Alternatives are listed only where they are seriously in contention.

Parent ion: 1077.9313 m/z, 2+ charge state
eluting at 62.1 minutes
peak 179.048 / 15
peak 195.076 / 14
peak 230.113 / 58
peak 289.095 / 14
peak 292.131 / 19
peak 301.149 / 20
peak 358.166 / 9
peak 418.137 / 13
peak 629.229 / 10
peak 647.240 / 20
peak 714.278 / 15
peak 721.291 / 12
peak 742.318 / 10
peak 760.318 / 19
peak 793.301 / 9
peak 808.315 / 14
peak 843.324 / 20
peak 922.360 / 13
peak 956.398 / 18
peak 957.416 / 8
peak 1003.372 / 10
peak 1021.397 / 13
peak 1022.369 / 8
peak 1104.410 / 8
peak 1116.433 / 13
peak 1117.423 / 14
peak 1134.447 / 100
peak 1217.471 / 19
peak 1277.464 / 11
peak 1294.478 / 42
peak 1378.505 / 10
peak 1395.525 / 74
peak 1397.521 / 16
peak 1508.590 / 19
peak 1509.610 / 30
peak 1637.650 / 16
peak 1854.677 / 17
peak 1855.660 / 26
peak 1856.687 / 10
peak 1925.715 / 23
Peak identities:
y1 +C(+57.02)	179.05
y2 +L	292.13
y5 +HYE	721.29
y6 +S	808.32
y7 +N	922.36
y9 +PD	1134.45
y10 +C(+57.02)	1294.48
y11 +T	1395.53
y12 +I	1508.59
y13 +E	1637.65
y15 +GC(+57.02)	1854.68
y16 +A	1925.72
b2 +TQ	230.11
b3 +A	301.15
b4 +G	358.17
b6 +C(+57.02)E	647.24
b7 +I	760.32
b9 +TC(+57.02)	1021.40
y9-H2O	1116.43
y9-NH3	1117.42
y10-NH3	1277.46
y11-NH3	1378.51
b6-H2O	629.23
b7-H2O	742.32
b9-H2O	1003.37
int. AGC(+57.02)	289.10
int. AGC(+57.02)E	418.14
int. PDNSHY	714.28
Proposed peptides:
1) TQAGC(+57.02)EITC(+57.02)PDNSHYELC(+57.02) - 99%
Modifications: carbamidomethylation on C5, carbamidomethylation on C9 and carbamidomethylation on C18; Formula: C86H131N25O34S3; Cleavages seen: 13 of 17; Observed mass: 2153.848 Da; Peptide ends: one end was not made by the enzyme; Stretches of unproven order: T1-Q2, P10-D11, H14-E16

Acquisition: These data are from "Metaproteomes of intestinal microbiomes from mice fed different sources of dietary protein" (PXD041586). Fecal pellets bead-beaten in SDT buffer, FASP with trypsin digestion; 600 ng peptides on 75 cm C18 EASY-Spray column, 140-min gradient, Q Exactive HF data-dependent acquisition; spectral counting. Conditions of this sample: strain: C57BL/6J; material: feces; treatment: 20% casein protein diet. Peptides were produced with trypsin as the protease. Mass spectrometer: Q Exactive HF. Fragmentation method: HCD.